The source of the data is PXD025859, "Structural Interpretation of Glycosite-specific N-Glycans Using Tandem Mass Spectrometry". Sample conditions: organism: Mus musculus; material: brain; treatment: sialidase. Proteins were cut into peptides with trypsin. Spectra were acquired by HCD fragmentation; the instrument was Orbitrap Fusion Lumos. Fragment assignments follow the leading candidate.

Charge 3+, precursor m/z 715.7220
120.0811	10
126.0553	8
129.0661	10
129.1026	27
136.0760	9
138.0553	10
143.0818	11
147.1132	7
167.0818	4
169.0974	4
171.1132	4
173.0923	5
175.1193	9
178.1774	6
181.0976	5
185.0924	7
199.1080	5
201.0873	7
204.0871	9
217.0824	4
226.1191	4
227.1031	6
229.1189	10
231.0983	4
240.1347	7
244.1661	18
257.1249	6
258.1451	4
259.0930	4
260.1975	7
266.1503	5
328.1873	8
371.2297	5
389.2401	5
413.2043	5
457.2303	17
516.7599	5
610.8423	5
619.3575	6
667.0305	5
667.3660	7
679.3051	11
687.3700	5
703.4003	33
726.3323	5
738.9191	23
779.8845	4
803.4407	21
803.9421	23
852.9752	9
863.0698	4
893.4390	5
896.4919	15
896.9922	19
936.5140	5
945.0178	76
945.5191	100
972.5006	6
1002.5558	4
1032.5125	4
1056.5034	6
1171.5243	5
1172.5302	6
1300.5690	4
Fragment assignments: 175.1193: y1 | 619.3575: y11 2+ | 703.4003: y13 2+ | 738.9191: y14 2+ | 803.4407: y15 2+ | 852.9752: y16 2+ | 896.4919: y17 2+ | 945.0178: y18 2+ | 129.0661: b2 | 257.1249: b3 | 610.8423: y11-NH3 2+ | 240.1347: int APA | 266.1503: int PAP | 413.2043: int PSVE | 803.9421: y15 2+ isotope | 896.9922: y17 2+ isotope | 945.5191: y18 2+ isotope
Plausible peptides:
- GAQPSVEAPAPPRPTATQLTR | 0.90
Modified residues: none | Precursor mass error: +4.8 ppm | Explained intensity: 53% | Protein match: Mitochondrial glutamate carrier 1 (Slc25a22, Q9D6M3) | Position in protein: 155-175